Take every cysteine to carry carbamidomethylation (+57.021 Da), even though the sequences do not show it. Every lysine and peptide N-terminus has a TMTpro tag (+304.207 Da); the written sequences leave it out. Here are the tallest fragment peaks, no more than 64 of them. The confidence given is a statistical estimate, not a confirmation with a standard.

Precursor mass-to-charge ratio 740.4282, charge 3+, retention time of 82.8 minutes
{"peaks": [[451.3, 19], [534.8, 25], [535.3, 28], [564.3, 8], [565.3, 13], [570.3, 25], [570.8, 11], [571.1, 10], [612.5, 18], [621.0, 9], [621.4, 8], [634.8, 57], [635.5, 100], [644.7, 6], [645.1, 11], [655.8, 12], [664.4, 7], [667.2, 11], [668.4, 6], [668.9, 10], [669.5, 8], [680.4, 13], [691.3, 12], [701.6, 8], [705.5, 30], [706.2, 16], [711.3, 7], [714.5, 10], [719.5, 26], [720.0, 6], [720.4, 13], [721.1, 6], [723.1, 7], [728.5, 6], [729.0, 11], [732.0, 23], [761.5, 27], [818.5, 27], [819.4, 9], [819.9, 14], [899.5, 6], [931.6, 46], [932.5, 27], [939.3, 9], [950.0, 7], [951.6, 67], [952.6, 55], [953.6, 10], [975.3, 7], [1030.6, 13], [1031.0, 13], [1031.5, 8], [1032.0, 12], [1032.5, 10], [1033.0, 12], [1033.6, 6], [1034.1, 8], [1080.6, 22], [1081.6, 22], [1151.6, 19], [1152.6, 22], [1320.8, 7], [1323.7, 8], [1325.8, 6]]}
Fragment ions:
951.6 y9
634.8 b9++
931.6 b6
705.5 b4
535.3 b2
818.5 b5
932.5 b6 isotope
570.3 b8++
534.8 b7++
1080.6 y10
1151.6 y11
645.1 y12++
819.4 b5 isotope
701.6 y13++
Peptide: TELGLLHAEPGEVALIPR
Estimated probability: 90%
PTMs: only the fixed ones
Calculated monoisotopic mass: 2218.2646 Da
Precursor mass error: -0.8 ppm
Bonds covered: 7 of 17
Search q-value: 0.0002
Protein match: Homogentisate 1,2-dioxygenase (hmgA, A0A291Q4I3)
Position in protein: 175-192
Precursor neutral mass: 2218.263 Da
Order taken from the database: T1-E2, L3-G4, P10-R18

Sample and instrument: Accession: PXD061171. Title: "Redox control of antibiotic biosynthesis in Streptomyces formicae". The biological material was derived from Streptomyces formicae. Experimental condition: material: whole-cell biomass; medium: SFM agar; time: 5 days growth. Cleavage enzyme: trypsin. MS/MS on Orbitrap Eclipse, fragmentation by CID. MS2 resolution: low (0.5 m/z tolerance).